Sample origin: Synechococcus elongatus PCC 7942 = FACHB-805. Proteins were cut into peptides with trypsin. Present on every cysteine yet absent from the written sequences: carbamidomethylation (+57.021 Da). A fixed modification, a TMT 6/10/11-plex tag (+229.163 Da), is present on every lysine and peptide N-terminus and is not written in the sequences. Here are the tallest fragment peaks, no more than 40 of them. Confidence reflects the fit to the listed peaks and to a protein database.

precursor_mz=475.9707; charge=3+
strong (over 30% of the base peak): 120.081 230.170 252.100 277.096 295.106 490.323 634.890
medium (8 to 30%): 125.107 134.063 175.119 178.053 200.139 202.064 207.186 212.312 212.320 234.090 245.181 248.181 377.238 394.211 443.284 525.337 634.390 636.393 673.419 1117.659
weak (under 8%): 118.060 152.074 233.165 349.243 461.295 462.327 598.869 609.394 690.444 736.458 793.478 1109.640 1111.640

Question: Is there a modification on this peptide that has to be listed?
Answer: No modification to report.

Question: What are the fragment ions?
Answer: y1+ +R = 175.119, y4+ +GTK = 690.444, y7++ +LFV = 525.337, b1+ +F = 377.238, b2+ +L = 490.323, b4+ +FV = 736.458, b5+ +G = 793.478, y4-NH3+ = 673.419, a1+ = 349.243, a2+ = 462.327, a3+ = 609.394, Imm-F = 120.081, tag ion = 230.170

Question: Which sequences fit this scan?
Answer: FLFVGTKR, 0.99

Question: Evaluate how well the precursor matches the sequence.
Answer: Expected m/z 475.9709; deviation -0.5 ppm.

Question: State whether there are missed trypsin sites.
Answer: Missed sites: 1, after K7.